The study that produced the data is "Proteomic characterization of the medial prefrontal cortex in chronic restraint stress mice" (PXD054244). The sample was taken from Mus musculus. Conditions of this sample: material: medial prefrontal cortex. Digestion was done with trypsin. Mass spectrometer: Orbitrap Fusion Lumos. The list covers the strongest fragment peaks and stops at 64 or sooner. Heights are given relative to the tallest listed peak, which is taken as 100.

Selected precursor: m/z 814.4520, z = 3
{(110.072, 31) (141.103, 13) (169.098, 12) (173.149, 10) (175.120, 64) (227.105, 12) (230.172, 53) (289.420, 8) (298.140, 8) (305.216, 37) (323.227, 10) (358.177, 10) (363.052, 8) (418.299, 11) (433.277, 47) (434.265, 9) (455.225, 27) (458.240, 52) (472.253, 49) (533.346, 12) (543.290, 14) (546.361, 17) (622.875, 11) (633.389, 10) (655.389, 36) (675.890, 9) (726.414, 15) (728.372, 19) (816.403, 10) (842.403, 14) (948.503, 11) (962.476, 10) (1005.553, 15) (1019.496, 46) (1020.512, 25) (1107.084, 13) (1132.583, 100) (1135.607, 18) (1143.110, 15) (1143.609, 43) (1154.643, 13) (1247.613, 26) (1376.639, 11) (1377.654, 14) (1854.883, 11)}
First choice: (tmtpro)-QLSK(tmtpro)EDLGFSGQAPAER [0.99]
Modifications: a TMTpro tag on the N-terminus and a TMTpro tag on K4
Elemental formula: C94[13C]14H175N25[15N]4O34
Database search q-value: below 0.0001
Protein match: Prosaposin receptor GPR37 (Gpr37, Q9QY42)
Residues: 389-405
Precursor neutral mass: 2440.334 Da
Order taken from the database: F9-S10, G11-Q12, P14-E16
Fragment ions: 141.103 = int AP-CO; 169.098 = int AP; 175.120 = y1; 298.140 = int PAE; 305.216 = cleaved tag; 358.177 = y3-NH3; 433.277 = b1; 455.225 = y4-NH3; 472.253 = y4; 533.346 = b4++; 543.290 = y5; 546.361 = b2; 633.389 = b3; 655.389 = b6++; 728.372 = y7; 948.503 = y15++; 962.476 = y9; 1019.496 = y10; 1132.583 = y11; 1247.613 = y12; 1376.639 = y13; 1377.654 = y13 isotope